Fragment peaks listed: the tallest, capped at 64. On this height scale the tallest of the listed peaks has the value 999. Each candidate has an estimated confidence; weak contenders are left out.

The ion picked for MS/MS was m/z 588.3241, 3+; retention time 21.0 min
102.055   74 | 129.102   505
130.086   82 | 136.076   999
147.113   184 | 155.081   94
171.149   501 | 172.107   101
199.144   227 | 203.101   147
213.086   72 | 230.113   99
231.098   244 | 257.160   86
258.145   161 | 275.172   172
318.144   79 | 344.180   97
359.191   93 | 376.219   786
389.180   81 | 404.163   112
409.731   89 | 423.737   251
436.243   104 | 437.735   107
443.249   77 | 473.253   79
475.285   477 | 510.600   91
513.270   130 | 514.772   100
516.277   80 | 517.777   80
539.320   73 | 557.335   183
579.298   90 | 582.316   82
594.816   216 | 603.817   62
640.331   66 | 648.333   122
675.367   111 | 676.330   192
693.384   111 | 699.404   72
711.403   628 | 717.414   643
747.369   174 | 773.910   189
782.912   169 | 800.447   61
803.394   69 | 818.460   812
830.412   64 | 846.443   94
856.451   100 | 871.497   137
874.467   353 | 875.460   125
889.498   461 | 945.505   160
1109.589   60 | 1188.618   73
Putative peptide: VVKTEPGYATELVTQK
Assignment confidence: almost certain
Monoisotopic mass: 1761.9513 Da | Error: -0.5 ppm | Bond coverage: 11 of 15 | Source protein: Sulfatase (Amuc_1033, B2UQX4) | Species: Akkermansia muciniphila | Measured neutral mass: 1761.950 Da
Peak assignments: imm E at 102.06, y1-18 at 129.10, y1-17 at 130.09, imm Y at 136.08, y1 at 147.11, internal PG at 155.08, a2 at 171.15, b2 at 199.14, internal TE-28 at 203.10, internal TE-18 at 213.09, internal TQ at 230.11, internal TE at 231.10, y2-18 at 257.16, y2-17 at 258.15, y2 at 275.17, internal PGY at 318.14, internal TEL at 344.18, y3-17 at 359.19, y3 at 376.22, internal PGYA at 389.18, y7^2 at 409.73, y8-18^2 at 436.24, b8^2 at 437.74, internal TELV at 443.25, b9^2 at 473.25, y4 at 475.29, b10-18^2 at 514.77, y9-18^2 at 517.78, b5-18 at 539.32, b5 at 557.34, b11-18^2 at 579.30, prec-18^3 at 582.32, y11-18^2 at 594.82, y11^2 at 603.82, b7-18 at 693.38, y6-18 at 699.40, b7 at 711.40, y6 at 717.41, y14-18^2 at 773.91, y14^2 at 782.91, y7-18 at 800.45, y7 at 818.46, b8-18 at 856.45, y8-18 at 871.50, b8 at 874.47, y8 at 889.50, b9 at 945.51, y10 at 1109.59, y11-18 at 1188.62

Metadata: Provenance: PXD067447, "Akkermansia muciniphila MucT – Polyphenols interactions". Organism of origin: Akkermansia muciniphila ATCC BAA-835. Recorded for this sample: strain: MucT (ATCC BAA-835); material: cells; medium: basal medium; treatment: vehicle control; time: 21 h. Digestion protease: trypsin. Fragmentation by HCD; spectra measured on Orbitrap Exploris 480.